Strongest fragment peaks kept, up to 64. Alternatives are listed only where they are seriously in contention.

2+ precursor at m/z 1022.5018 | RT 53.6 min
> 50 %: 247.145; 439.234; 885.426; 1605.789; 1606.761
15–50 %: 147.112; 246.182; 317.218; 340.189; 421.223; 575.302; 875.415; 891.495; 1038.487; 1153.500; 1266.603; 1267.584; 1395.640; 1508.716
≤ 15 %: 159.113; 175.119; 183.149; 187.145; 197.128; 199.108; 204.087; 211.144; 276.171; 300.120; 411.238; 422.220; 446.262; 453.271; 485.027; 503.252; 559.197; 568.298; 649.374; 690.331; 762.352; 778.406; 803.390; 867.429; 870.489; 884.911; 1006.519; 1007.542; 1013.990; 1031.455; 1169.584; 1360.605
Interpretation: KFYPLEIDYGQDEEAVK (99%)
Modifications: none | Precursor error: +2.6 ppm | Share of listed intensity explained: 69% | Protein match: Poly [ADP-ribose] polymerase 1 (PARP1, P09874) | Neutral mass: 2042.989 Da | Order not shown by the fragments: K1-F2, G10-Q11
Matched peaks:
y1	147.112
internal PL-CO	183.149
internal PL	211.144
y2	246.182
b2	276.171
y3	317.218
internal PLE	340.189
a3	411.238
b3-H2O	421.223
b3	439.234
y4	446.262
internal PLEI	453.271
internal YPLE	503.252
internal PLEID	568.298
y5	575.302
b5	649.374
y6	690.331
b6	778.406
y14^2+	803.390
y8	875.415
y15^2+	884.911
b7	891.495
b8	1006.519
precursor-NH3^2+	1013.990
y9	1038.487
y10	1153.500
b9	1169.584
y11	1266.603
y12	1395.640
y13	1508.716
y14	1605.789

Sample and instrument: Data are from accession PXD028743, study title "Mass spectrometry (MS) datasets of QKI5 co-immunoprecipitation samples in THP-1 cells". The sample comes from Homo sapiens. Sample conditions: strain: THP-1; material: nuclear lysate; treatment: anti-QKI5 immunoprecipitation. The proteins were cleaved with trypsin. For these measurements the instrument was Q Exactive and fragmentation was done by HCD.